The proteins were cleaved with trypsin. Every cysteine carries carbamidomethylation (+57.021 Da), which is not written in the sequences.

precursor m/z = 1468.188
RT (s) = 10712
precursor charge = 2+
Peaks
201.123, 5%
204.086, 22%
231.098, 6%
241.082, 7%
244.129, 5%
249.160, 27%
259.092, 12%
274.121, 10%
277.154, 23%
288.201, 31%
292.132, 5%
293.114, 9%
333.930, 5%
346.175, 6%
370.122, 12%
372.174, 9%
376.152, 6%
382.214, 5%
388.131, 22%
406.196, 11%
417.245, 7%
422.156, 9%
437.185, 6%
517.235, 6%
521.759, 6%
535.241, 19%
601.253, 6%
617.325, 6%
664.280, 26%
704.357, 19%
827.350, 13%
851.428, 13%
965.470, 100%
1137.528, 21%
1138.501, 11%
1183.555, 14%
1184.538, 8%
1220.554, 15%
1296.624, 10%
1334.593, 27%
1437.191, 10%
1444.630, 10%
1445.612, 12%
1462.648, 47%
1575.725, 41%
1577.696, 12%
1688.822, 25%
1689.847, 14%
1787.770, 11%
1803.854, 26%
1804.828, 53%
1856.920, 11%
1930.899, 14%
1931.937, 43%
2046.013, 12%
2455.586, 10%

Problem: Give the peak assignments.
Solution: 288.201 y2, 417.245 y3, 617.325 y5, 704.357 y6, 851.428 y7, 965.470 y8, 1137.528 y10, 277.154 b2, 406.196 b3, 535.241 b4, 664.280 b5, 827.350 b6, 1183.555 b9, 1296.624 b10, 1220.554 y11-CH4SO, 1334.593 y12-CH4SO, 1462.648 y13-CH4SO, 1688.822 y15-CH4SO, 1803.854 y16-CH4SO, 1931.937 y17-CH4SO, 517.235 b4-H2O, 249.160 a2, 372.174 internal LEE, 422.156 internal EEY

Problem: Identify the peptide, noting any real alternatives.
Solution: YLEEEYIKDLLQNM[Oxidation]GDNFSAEEIR
Assignment confidence: 0.99

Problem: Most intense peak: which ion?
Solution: Peak at m/z 965.470, assigned y8: the last 8 residues (NFSAEEIR), charge 1+.

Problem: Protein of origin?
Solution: Myosin regulatory light chain, putative (G4LUD9), residues 148 to 171.